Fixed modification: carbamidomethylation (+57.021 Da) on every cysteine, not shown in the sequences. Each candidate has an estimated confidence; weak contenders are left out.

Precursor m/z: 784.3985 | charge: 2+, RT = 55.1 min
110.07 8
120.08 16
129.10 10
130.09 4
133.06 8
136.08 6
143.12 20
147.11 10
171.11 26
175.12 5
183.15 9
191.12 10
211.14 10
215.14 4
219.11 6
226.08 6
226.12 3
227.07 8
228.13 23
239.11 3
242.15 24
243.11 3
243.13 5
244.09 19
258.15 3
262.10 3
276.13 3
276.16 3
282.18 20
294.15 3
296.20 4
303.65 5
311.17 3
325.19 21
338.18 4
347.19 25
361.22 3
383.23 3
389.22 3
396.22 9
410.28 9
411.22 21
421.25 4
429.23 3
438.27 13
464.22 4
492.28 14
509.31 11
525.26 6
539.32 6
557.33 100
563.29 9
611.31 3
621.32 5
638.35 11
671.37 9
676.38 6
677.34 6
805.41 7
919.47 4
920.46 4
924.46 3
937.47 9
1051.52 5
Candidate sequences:
1. AVAFQNPQTHVIEN (prob. 99%)
PTMs: none; Mass error: +2.2 ppm; Matched intensity: 28%; Backbone bonds with an ion: 8 of 13; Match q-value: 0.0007; Protein's organism: Homo sapiens; Measured neutral mass: 1566.782 Da; Order not fixed by the main ion series: A1-V2, P7-T9, H10-I12
Matched peaks: 133.06 is y1 | 262.10 is y2 | 611.31 is y5 | 937.47 is y8 | 1051.52 is y9 | 171.11 is b2 | 242.15 is b3 | 389.22 is b4 | 244.09 is y2-18 | 919.47 is y8-18 | 143.12 is a2 | 361.22 is a4 | 338.18 is int. THV | 464.22 is int. PQTH | 563.29 is int. PQTHV | 676.38 is int. PQTHVI | 110.07 is imm H | 120.08 is imm F

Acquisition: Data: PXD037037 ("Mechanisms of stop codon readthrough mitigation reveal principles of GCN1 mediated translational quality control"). Species in the dataset: Caenorhabditis elegans and Homo sapiens. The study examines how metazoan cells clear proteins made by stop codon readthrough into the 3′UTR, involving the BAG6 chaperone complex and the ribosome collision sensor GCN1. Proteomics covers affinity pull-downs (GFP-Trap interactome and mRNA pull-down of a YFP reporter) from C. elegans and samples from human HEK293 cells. Protease: trypsin. Run on Q Exactive HF, fragmented with HCD.